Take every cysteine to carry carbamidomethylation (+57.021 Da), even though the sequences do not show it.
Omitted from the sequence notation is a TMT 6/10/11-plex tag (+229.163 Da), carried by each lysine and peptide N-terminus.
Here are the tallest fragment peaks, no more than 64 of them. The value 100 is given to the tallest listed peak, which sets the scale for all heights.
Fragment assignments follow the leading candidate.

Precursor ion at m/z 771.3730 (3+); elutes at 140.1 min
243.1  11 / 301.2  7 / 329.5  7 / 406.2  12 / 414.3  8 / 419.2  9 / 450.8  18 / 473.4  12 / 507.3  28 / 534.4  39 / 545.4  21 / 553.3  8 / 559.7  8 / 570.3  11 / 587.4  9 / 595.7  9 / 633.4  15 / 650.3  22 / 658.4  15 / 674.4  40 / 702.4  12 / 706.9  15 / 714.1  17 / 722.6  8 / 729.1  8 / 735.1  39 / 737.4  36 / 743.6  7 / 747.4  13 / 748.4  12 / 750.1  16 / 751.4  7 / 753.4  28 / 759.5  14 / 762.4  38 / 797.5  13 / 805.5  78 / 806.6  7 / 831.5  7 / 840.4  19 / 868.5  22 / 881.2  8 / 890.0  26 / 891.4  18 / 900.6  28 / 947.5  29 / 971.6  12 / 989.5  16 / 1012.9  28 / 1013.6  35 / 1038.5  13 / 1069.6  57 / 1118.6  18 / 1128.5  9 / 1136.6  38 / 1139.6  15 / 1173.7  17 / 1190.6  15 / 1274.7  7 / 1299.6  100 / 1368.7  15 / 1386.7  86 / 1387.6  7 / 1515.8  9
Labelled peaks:
* 419.2 = y3 +MIR
* 534.4 = y4 +D
* 633.4 = y5 +V
* 762.4 = y6 +E
* 891.4 = y7 +E
* 1038.5 = y8 +M[Oxidation]
* 1139.6 = y9 +T
* 570.3 = y9^2
* 1299.6 = y10 +C
* 650.3 = y10^2
* 706.9 = y11^2 +L
* 545.4 = b3 +VSE
* 658.4 = b4 +L
* 900.6 = b6 +NQ
* 450.8 = b6^2
* 1013.6 = b7 +L
* 1173.7 = b8 +C
* 587.4 = b8^2
* 1274.7 = b9 +T
* 840.4 = b12^2 +M[Oxidation]EE
* 890.0 = b13^2 +V
* 947.5 = b14^2 +D
* 1012.9 = b15^2 +M
* 1069.6 = b16^2 +I
* 702.4 = b10-H2O^2
* 831.5 = b12-H2O^2
* 881.2 = b13-H2O^2
* 301.2 = a1
Potential peptides:
1. VSELNQLCTM[Oxidation]EEVDMIR: 0.99
Modified residues: oxidation on M10; Mass error: -3.9 ppm; Intensity explained: 48%; Cleavages seen: 13 of 16; Protein: Dedicator of cytokinesis protein 10 (DOCK10, Q96BY6); Residues: 2040-2056; Species: Homo sapiens; Neutral mass: 2311.097 Da; Order taken from the database: V1-E3, N5-Q6

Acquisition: The origin of the sample is Homo sapiens. Sample conditions: run type: fraction series; strain: Jurkat; material: cells; health: T-cell acute lymphoblastic leukemia cell line; time: 4 hours; tmt channels: vehicle (DMSO) x3, ALV1 1 µM, ALV2 1 µM; fraction: 9. The proteins had been digested by trypsin. Acquisition: CID on Orbitrap Fusion Lumos. The fragment scans are low resolution (about ±0.5 m/z).